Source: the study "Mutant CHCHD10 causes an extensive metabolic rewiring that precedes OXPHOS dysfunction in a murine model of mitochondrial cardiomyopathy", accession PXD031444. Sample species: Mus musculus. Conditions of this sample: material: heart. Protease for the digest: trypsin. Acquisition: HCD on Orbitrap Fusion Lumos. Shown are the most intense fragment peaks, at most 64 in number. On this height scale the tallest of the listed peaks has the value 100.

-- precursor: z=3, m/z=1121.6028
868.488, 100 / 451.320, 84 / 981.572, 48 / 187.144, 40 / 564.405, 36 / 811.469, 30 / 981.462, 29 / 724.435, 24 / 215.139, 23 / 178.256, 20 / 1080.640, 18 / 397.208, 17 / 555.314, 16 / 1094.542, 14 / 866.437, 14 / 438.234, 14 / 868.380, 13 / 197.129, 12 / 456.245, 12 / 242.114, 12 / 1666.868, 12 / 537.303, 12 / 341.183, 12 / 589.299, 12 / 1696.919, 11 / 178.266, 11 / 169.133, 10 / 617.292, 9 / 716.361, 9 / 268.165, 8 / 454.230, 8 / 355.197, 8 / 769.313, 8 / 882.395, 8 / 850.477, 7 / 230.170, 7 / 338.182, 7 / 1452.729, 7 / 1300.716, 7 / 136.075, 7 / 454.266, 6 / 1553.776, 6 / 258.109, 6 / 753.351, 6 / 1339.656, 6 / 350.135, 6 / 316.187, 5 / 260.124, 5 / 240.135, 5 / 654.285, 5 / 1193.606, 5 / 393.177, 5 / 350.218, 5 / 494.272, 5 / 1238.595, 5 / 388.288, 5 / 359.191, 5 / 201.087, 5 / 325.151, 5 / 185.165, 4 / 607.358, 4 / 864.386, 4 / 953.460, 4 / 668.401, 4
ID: TLTGTVIDSGDGVTHVIPVAEGYVIGSC(+57.02)IK(+304.21) (90%)
Mods: carbamidomethylation on C28 and a TMTpro tag on K30
Mass error: +3.0 ppm
Explained intensity: 69%
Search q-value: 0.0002
Protein match: Actin-related protein 3 (Actr3, Q99JY9)
Protein positions: 162-191
Peak labels:
mz,ion
136.075,immonium Y
187.144,a(2)
197.129,b(2)-H2O
201.087,internal-AE
215.139,b(2)
242.114,internal-TGT-H2O
258.109,internal-AEG
260.124,internal-TGT
268.165,internal-PVA
316.187,b(3)
338.182,internal-VTH
350.135,internal-EGY
350.218,internal-HVI
355.197,b(4)-H2O
359.191,internal-TGTV
397.208,internal-PVAE
451.320,y(1)
454.230,internal-PVAEG
456.245,b(5)-H2O
555.314,b(6)-H2O
564.405,y(2)
617.292,internal-PVAEGY
668.401,b(7)-H2O
724.435,y(3)
811.469,y(4)
850.477,y(5)-H2O
868.488,y(5)
981.572,y(6)
1080.640,y(7)
1300.716,y(9)
1553.776,b(16)
1666.868,b(17)
1696.919,y(13)